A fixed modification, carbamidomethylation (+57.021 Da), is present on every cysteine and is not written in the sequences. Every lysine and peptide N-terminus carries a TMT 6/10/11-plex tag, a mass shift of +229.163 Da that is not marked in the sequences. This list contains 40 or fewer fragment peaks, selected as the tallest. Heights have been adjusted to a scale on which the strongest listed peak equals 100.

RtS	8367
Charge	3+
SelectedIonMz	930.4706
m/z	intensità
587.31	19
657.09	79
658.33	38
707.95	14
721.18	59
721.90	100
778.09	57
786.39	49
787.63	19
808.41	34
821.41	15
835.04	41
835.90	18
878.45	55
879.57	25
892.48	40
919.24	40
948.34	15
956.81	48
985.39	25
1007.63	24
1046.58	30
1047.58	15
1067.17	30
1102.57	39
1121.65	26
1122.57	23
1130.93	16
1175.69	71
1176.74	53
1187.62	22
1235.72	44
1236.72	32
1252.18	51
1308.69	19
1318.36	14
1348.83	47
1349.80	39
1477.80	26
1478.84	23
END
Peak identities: 587.31 y5 | 657.09 b9++ | 778.09 b11++ | 786.39 b5 | 821.41 y7 | 835.04 b12++ | 878.45 y8 | 879.57 y8 iso1 | 956.81 b14++ | 985.39 b15++ | 1007.63 y9 | 1046.58 b7 | 1047.58 b7 iso1 | 1067.17 y18++ | 1121.65 y10 | 1122.57 y10 iso1 | 1130.93 b18++ | 1175.69 b8 | 1176.74 b8 iso1 | 1235.72 y11 | 1236.72 y11 iso1 | 1348.83 y12 | 1349.80 y12 iso1 | 1477.80 y13 | 1478.84 y13 iso1
Match: AELNEFLEHELNNEGYAGLELR
ID confidence: 0.99
Alternative assignments: n/a
Modifications: only the fixed ones | Calculated mass: 2788.3871 Da | Mass error: +1.0 ppm | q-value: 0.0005 | Precursor neutral mass: 2788.390 Da

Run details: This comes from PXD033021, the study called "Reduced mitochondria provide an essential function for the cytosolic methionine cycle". Sample from Paratrimastix pyriformis. Proteins were proteolysed with trypsin. Run on Orbitrap Fusion, fragmented with CID. Expect fragment mass errors of up to 0.5 m/z.